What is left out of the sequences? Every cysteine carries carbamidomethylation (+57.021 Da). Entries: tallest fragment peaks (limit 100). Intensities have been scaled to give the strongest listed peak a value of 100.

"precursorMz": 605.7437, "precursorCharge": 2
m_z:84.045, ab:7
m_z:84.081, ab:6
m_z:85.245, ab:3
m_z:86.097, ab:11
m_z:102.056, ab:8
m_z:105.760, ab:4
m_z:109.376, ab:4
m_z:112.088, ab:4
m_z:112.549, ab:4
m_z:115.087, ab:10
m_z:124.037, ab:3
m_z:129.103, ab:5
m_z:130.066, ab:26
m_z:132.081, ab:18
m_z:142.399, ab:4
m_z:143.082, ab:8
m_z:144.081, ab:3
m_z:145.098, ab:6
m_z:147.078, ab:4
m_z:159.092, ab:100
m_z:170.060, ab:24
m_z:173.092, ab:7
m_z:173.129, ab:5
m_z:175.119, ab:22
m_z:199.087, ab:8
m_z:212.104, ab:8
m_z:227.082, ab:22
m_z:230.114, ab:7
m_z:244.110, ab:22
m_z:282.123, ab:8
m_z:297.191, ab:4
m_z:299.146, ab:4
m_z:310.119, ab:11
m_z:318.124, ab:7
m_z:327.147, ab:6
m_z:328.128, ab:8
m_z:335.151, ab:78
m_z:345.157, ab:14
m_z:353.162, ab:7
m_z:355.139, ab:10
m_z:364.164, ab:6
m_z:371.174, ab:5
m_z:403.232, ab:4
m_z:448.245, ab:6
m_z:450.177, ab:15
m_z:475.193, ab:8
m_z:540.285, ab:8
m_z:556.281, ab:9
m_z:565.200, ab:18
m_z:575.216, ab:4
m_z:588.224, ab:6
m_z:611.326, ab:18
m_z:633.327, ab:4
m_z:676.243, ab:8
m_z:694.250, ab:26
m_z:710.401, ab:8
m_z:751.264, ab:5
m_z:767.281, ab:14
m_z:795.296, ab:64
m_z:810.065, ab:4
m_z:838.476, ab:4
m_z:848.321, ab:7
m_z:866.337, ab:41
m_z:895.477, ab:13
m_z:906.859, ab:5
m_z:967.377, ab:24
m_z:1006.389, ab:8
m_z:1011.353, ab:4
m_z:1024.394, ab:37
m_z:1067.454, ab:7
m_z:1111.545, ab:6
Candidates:
1. WGTATEDDCR	high
Elemental formula: C48H71N15O20S; Precursor mass error: +0.7 ppm; Backbone bonds with an ion: 9 of 9; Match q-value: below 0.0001; Species: Gibberella zeae
Peak identities: y1 at 175.119; y2 at 335.151; y3 at 450.177; y4 at 565.200; y5 at 694.250; y6 at 795.296; y7 at 866.337; y8 at 967.377; y9 at 1024.394; b2 at 244.110; b3 at 345.157; y2-NH3 at 318.124; y5-H2O at 676.243; y7-H2O at 848.321; y8-H2O^2 at 475.193; y9-H2O at 1006.389; b3-H2O at 327.147; int. TA-CO at 145.098; int. TA at 173.092; int. GTA-H2O at 212.104; int. GTA at 230.114; immonium E-H2O at 84.045; immonium E at 102.056; immonium R-NH3 at 112.088; immonium W at 159.092
Probably co-isolated: VSEGQVAHIDR (2+), giving y3 at 403.232; y5 at 611.326; y6 at 710.401; y8 at 895.477; y10 at 1111.545

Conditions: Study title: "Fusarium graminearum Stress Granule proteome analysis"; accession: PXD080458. Origin (species): Fusarium graminearum. Experimental condition: extract: stress granule-enriched fraction. Enzyme: trypsin. The instrument was Q Exactive.